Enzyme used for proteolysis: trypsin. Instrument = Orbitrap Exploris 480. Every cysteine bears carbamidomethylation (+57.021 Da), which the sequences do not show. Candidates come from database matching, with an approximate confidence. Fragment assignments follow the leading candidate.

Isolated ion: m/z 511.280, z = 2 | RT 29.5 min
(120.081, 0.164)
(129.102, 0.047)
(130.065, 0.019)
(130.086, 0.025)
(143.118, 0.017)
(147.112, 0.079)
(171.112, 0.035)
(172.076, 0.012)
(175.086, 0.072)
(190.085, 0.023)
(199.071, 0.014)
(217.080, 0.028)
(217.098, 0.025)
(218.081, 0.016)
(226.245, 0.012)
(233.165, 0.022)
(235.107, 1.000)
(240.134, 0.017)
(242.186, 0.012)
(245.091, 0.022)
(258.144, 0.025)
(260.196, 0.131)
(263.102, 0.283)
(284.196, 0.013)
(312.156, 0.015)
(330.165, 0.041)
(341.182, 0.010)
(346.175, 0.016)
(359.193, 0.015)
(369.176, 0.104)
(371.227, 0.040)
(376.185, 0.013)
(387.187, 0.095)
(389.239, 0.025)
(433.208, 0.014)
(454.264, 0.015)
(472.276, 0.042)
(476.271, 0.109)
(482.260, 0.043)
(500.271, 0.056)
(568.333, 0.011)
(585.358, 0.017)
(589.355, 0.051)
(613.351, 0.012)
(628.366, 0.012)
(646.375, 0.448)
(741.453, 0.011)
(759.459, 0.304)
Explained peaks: 147.112 is y1 | 260.196 is y2 | 389.239 is y3 | 476.271 is y4 | 589.355 is y5 | 646.375 is y6 | 759.459 is y7 | 263.102 is b2 | 376.185 is b3 | 433.208 is b4 | 129.102 is y1-H2O | 130.086 is y1-NH3 | 242.186 is y2-H2O | 371.227 is y3-H2O | 628.366 is y6-H2O | 741.453 is y7-H2O | 245.091 is b2-H2O | 235.107 is a2 | 143.118 is internal-LG-CO | 171.112 is internal-LG | 199.071 is internal-SE-H2O | 217.080 is internal-SE | 240.134 is internal-GLS-H2O | 258.144 is internal-GLS | 284.196 is internal-LGL | 312.156 is internal-LSE-H2O | 330.165 is internal-LSE | 387.187 is internal-GLSE | 120.081 is F immonium
Candidates, best first: {"DFLGLSEIK": "very strong, 99%"}
Modified residues: none
Molecular formula: C47H76N10O15
Intensity explained: 85%
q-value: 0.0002
Observed mass: 1020.545 Da